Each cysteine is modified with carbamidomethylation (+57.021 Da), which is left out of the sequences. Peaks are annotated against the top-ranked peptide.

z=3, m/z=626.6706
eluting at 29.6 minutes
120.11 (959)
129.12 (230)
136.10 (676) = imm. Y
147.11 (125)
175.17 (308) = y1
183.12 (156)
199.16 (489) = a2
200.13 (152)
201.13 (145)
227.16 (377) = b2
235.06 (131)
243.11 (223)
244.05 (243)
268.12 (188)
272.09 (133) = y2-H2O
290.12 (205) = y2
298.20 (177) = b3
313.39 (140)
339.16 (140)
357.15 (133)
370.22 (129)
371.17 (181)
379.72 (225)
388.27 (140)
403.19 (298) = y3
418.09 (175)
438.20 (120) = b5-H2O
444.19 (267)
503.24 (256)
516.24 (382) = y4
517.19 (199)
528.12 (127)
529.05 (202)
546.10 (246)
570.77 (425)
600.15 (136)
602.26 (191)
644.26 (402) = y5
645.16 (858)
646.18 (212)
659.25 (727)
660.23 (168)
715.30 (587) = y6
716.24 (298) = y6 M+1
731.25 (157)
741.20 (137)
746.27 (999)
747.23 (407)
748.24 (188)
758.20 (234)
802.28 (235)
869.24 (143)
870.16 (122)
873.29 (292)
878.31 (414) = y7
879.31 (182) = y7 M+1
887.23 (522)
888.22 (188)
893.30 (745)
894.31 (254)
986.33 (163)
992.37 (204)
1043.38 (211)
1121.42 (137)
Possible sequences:
1. LLAASIGADSTYAQLLDR	99%
Monoisotopic mass: 1876.9894 Da; Mass error: +0.3 ppm; Share of listed intensity explained: 28%; Backbone bonds with an ion: 9 of 17; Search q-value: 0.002

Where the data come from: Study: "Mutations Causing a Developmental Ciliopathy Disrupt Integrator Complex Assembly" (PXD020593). Species in the dataset: Drosophila melanogaster and Homo sapiens. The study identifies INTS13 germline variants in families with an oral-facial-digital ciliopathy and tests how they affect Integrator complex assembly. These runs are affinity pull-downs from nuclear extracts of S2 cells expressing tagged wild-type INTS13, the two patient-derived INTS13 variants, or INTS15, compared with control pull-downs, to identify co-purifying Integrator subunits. Experimental condition: strain: S2. Proteins were digested with trypsin. Instrument for these spectra: Orbitrap Fusion. Fragment masses are of low resolution, good to about 0.5 m/z.